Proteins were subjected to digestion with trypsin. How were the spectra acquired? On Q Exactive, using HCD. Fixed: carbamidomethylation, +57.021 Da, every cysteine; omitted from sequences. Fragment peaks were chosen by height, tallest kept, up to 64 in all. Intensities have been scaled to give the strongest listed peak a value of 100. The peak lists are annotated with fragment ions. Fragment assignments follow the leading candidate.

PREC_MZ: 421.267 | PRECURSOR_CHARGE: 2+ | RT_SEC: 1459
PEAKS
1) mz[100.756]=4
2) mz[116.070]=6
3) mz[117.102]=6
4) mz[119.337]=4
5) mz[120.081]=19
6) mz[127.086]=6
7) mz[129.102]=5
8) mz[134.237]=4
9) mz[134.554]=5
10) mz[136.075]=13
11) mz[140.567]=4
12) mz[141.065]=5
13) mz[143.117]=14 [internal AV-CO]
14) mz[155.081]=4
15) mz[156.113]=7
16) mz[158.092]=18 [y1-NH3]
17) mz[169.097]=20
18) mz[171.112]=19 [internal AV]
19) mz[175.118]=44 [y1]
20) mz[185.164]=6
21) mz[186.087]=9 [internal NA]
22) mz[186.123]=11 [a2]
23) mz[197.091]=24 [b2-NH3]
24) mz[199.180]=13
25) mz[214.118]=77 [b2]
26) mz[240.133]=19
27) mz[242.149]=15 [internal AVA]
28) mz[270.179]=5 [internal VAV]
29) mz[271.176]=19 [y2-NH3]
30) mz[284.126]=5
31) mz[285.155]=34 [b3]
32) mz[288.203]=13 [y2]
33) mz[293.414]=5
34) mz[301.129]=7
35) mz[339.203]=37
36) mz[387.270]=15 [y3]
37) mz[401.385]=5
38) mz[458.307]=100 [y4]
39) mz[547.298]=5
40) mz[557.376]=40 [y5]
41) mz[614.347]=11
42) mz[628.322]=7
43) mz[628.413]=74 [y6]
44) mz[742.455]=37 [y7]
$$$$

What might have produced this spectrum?
VNAVAVLR [0.99]

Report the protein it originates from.
Superoxide dismutase [Cu-Zn] (DASC09_023570, A0AAV5QKD6, Saccharomycopsis crataegensis), residues 2 to 9.

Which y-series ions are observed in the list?
y1, y2, y3, y4, y5, y6 and y7.